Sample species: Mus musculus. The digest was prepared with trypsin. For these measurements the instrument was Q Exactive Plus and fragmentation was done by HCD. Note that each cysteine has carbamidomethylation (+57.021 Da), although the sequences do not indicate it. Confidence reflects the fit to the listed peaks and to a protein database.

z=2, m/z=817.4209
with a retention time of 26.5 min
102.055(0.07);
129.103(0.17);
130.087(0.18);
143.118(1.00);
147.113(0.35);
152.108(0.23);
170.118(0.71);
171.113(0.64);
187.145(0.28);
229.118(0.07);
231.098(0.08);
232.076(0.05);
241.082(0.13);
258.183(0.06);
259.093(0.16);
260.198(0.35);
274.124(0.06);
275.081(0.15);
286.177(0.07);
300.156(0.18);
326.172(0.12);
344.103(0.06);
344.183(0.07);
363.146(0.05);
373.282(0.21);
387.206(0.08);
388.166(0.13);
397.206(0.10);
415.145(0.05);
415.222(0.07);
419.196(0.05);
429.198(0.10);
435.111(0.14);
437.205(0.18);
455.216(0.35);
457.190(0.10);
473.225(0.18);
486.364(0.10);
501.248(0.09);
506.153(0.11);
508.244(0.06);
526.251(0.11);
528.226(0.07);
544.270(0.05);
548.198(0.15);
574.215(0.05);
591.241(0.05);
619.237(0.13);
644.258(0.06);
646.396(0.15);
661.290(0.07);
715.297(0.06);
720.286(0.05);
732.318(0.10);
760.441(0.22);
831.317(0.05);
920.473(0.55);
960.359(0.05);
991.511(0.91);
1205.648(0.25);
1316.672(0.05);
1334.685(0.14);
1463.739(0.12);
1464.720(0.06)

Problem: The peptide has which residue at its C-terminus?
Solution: Lysine, i.e. K.

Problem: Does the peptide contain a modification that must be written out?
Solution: Yes. What should be reported: hydroxyisobutyrylation on K5.

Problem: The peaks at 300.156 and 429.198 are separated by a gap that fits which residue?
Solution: The spacing of 129.042 matches glutamate (E), whose residue mass is 129.043.

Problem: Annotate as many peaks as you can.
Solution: {"a2": 143.118, "y8": 991.511, "b2": 171.113, "y7": 920.473, "y1": 147.113, "y2": 260.198, "int. EEK(+86.04)-H2O": 455.216, "y9": 1205.648, "y6": 760.441, "y3": 373.282, "int. EEK(+86.04)": 473.225, "y1-NH3": 130.087, "b3": 300.156, "y1-H2O": 129.103, "int. EE": 259.093, "y5": 646.396, "int. CNCL": 548.198, "int. CN": 275.081, "y10": 1334.685, "int. CNC": 435.111, "int. NCL": 388.166, "int. EE-H2O": 241.082, "int. EK(+86.04)-H2O": 326.172, "y11": 1463.739, "int. ACNC": 506.153, "int. EK(+86.04)A-H2O": 397.206, "b4": 429.198, "y4": 486.364, "int. NCLL": 501.248, "int. EE-CO": 231.098, "int. CLL": 387.206, "int. K(+86.04)A": 286.177, "immonium E": 102.055, "int. EK(+86.04)": 344.183, "int. VE": 229.118, "int. EK(+86.04)A": 415.222, "int. CL": 274.124, "int. K(+86.04)A-CO": 258.183, "y10-H2O": 1316.672, "int. AC": 232.076}

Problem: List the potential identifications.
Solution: AVEEK(+86.04)ACNCLLLK
How sure: 90%

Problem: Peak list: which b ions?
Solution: b2, b3 and b4.

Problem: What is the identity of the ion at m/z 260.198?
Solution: m/z 260.198 represents y2, namely the last 2 residues (LK), charge 1+.

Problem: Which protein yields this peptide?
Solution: Gamma-enolase (Eno2, P17183), residues 331 to 343; it is shared, with other genes numbering 1.

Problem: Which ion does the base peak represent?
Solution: At m/z 143.118: a2, corresponding to the first 2 residues (AV), charge 1+, minus CO.